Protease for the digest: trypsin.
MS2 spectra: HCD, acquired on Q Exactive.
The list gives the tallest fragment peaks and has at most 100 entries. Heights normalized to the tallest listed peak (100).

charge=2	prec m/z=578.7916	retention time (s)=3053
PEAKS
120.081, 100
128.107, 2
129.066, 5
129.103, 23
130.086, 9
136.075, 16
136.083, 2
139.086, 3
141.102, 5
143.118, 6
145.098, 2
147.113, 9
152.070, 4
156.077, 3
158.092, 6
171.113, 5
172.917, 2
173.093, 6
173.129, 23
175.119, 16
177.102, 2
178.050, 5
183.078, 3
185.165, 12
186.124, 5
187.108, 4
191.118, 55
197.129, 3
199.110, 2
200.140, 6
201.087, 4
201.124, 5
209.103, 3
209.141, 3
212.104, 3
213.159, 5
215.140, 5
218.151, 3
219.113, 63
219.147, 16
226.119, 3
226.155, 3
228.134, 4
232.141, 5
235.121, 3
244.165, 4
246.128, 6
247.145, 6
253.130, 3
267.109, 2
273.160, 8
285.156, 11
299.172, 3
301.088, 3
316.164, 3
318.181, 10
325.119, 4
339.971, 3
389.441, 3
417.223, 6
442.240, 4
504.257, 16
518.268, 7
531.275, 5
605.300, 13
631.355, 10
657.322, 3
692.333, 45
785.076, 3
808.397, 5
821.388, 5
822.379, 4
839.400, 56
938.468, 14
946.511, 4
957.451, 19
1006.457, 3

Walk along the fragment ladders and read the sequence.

Charge 2+ and m/z 578.7916 put the neutral mass of the precursor at 1155.569 Da.

y series, C-terminal end first, starting from the mass of water plus a proton (19.018):
y1 175.119: +156.101 = R
y2 232.141: +57.022 = G
y4 417.223: +185.082 = tentatively A + N, or G + Q, order unknown
y5 504.257: +87.034 = S
y6 605.300: +101.043 = T
y7 692.333: +87.033 = S
y8 839.400: +147.067 = F
y9 938.468: +99.068 = V
The whole peptide (MH+) lies 218.11 above the last y ion, matching tentatively A + F, order unknown

b ladder as read from the N-terminus, with a proton (1.007) as the base:
b2 219.113: +218.106 = tentatively A + F, order unknown
b3 318.181: +99.068 = V

From these steps alone: {218.106}VFSTS{185.082}GR.

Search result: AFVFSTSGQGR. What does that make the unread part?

AF accounts for the 218.106 gap (calc. 218.106).
GQ accounts for the 185.082 gap (calc. 185.080).
Its calculated mass is 1155.567 Da, and the precursor gives 1155.569.

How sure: near certain
Marked peaks:
  120.081 immonium F
  158.092 y1-NH3
  175.119 y1
  191.118 a2
  219.113 b2
  219.147 internal FV-CO
  232.141 y2
  247.145 internal FV
  318.181 b3
  417.223 y4
  504.257 y5
  605.300 y6
  692.333 y7
  821.388 y8-H2O
  822.379 y8-NH3
  839.400 y8
  938.468 y9